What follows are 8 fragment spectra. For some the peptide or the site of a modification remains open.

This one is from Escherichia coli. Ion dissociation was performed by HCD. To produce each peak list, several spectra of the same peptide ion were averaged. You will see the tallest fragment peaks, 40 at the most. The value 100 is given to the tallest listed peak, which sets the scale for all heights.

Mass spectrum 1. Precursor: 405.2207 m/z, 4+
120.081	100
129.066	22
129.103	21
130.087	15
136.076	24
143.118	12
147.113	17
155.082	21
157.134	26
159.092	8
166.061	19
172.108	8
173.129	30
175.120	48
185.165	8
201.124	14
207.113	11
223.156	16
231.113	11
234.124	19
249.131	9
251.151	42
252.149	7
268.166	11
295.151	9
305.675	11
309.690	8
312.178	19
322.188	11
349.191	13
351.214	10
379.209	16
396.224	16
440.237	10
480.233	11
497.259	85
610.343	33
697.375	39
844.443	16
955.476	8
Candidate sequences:
1. GALHPGLQFSLGQHR	99%
PTMs: none
Elemental formula: C72H112N24O19
Taxon: Escherichia coli
Assigned peaks:
- y1, 175.120
- y2, 312.178
- y3, 440.237
- y4, 497.259
- y4²⁺, 249.131
- y5, 610.343
- y5²⁺, 305.675
- y6, 697.375
- y6²⁺, 349.191
- y7, 844.443
- b2, 129.066
- b4, 379.209
- y2-NH3, 295.151
- y4-NH3, 480.233
- y8-NH3, 955.476
- a4, 351.214
- internal PG, 155.082
- internal SL-CO, 173.129
- internal SL, 201.124
- internal LH-CO, 223.156
- internal LH, 251.151
- internal PGL, 268.166
- internal ALH, 322.188
- internal PGLQ, 396.224
- immonium F, 120.081
- internal LH iso1, 252.149

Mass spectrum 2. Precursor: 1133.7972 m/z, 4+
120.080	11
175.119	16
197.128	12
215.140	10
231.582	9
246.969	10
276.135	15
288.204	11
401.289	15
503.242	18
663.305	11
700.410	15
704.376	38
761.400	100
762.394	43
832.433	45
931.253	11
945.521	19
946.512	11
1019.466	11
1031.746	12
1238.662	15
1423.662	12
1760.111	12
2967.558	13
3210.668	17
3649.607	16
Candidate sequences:
1. FQTPLIPDLHDAAPFVNETGSDSSSMDN[+0.9840]MLELLLAGGMDIIR	30%
2. FQTPLIPDLHDAAPFVN[+0.9840]ETGSDSSSMDNMLELLLAGGMDIIR	30%
Too few site-determining ions to place the modification firmly.
Assigned peaks for the first candidate:
- y1, 175.119
- y2, 288.204
- y3, 401.289
- y6, 704.376
- y7, 761.400
- y8, 832.433
- y9, 945.521
- b2, 276.135
- b6, 700.410
- immonium F, 120.080
- y7 iso1, 762.394
- y9 iso1, 946.512

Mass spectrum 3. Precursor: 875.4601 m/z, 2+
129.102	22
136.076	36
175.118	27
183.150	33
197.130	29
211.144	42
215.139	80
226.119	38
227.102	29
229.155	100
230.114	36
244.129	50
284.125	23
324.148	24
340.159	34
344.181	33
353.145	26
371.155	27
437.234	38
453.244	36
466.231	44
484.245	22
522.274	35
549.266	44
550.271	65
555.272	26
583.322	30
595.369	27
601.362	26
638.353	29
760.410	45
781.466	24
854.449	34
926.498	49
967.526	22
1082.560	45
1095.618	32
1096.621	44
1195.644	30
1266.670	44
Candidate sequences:
1. E[-18.0106]TASIALDLSGDGLHLR	99%
PTMs: cyclisation to pyroglutamate on E1
Elemental formula: C75H124N22O26
Taxon: Escherichia coli
Assigned peaks:
- y1, 175.118
- y5, 595.369
- y8, 854.449
- y9, 967.526
- y10, 1082.560
- y11, 1195.644
- y12, 1266.670
- b3, 284.125
- b4, 371.155
- b5, 484.245
- b6, 555.272
- y15-H2O²⁺, 760.410
- b4-H2O, 353.145
- b5-H2O, 466.231

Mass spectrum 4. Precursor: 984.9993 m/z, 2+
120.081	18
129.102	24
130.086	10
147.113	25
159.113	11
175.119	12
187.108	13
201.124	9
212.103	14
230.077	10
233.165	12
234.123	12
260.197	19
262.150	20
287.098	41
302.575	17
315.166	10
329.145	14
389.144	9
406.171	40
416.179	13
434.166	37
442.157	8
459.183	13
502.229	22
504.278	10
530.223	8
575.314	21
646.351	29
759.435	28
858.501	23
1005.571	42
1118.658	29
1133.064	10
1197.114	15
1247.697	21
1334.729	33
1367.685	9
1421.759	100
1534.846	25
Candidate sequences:
1. GDN[+0.9840]FISSELFVLAALESR	99%
PTMs: deamidation on N3
Elemental formula: C88H137N21O30
Taxon: Escherichia coli
Assigned peaks:
- y1, 175.119
- y2, 262.150
- y4, 504.278
- y5, 575.314
- y6, 646.351
- y7, 759.435
- y8, 858.501
- y9, 1005.571
- y10, 1118.658
- y11, 1247.697
- y12, 1334.729
- y13, 1421.759
- y14, 1534.846
- b5-H2O, 530.223
- internal IS, 201.124
- immonium F, 120.081

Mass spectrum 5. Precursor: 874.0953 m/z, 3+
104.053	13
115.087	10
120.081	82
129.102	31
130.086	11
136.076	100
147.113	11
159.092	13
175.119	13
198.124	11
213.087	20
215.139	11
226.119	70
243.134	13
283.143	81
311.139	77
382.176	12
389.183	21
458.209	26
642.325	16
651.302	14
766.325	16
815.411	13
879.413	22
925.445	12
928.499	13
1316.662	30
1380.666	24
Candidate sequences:
1. FYFIAPDALAMPQYILDM[+15.9949]LDEK	90%
PTMs: oxidation on M18
Elemental formula: C123H182N24O35S2
Taxon: Escherichia coli
Assigned peaks:
- y1, 147.113
- y5, 651.302
- y6, 766.325
- y7, 879.413
- y11, 1380.666
- b2, 311.139
- b3, 458.209
- b5, 642.325
- b8, 925.445
- y1-H2O, 129.102
- y1-NH3, 130.086
- y7-CH4SO, 815.411
- y8-CH4SO, 928.499
- y11-CH4SO, 1316.662
- a2, 283.143
- internal PQ-CO, 198.124
- internal PD, 213.087
- internal PQ, 226.119
- internal PQY, 389.183
- immonium M, 104.053
- immonium F, 120.081
- immonium Y, 136.076

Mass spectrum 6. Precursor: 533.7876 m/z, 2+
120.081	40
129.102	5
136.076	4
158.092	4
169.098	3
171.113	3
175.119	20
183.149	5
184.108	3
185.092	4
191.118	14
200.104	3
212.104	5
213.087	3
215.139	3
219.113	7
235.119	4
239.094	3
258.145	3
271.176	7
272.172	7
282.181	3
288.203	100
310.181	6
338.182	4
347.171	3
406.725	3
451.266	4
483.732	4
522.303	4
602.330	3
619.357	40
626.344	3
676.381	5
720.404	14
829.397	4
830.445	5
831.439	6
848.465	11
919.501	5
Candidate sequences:
1. FAQTPALYR	99%
PTMs: none
Elemental formula: C50H75N13O13
Taxon: Escherichia coli
Assigned peaks:
- y1, 175.119
- y2, 338.182
- y3, 451.266
- y4, 522.303
- y5, 619.357
- y5²⁺, 310.181
- y6, 720.404
- y7, 848.465
- y8, 919.501
- b2, 219.113
- b3, 347.171
- y1-NH3, 158.092
- y5-NH3, 602.330
- y7-H2O, 830.445
- y7-NH3, 831.439
- a2, 191.118
- internal PA, 169.098
- internal AQ, 200.104
- internal PAL, 282.181
- immonium F, 120.081
- immonium Y, 136.076

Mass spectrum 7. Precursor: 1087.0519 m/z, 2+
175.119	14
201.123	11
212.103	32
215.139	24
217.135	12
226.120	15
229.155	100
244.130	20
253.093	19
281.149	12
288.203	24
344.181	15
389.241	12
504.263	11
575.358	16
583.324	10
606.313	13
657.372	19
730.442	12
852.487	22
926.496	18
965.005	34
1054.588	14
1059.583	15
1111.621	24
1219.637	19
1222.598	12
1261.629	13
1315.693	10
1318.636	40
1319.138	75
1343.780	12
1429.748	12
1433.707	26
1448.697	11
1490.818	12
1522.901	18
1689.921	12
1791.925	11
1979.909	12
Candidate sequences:
1. FPHDWFSQN[+0.9840]ALVLLDLEK	90%
PTMs: deamidation on N9
Elemental formula: C103H149N23O29
Taxon: Escherichia coli
Assigned peaks:
- y3, 389.241
- y4, 504.263
- y6, 730.442
- y12, 1343.780
- y13, 1490.818
- y15, 1791.925
- y16²⁺, 965.005
- y10-NH3, 1111.621
- a2, 217.135

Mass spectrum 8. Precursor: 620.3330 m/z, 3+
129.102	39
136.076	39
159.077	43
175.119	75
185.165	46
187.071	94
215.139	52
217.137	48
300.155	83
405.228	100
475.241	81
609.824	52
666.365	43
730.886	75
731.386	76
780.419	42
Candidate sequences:
1. GELVEIGGAFRIPDVMR	90%
PTMs: none
Elemental formula: C82H135N23O24S
Taxon: Escherichia coli
Assigned peaks:
- y1, 175.119
- y3, 405.228
- y11²⁺, 609.824
- y12²⁺, 666.365
- y13²⁺, 730.886
- y14²⁺, 780.419
- b2, 187.071
- b3, 300.155
- a2, 159.077
- y13²⁺ iso1, 731.386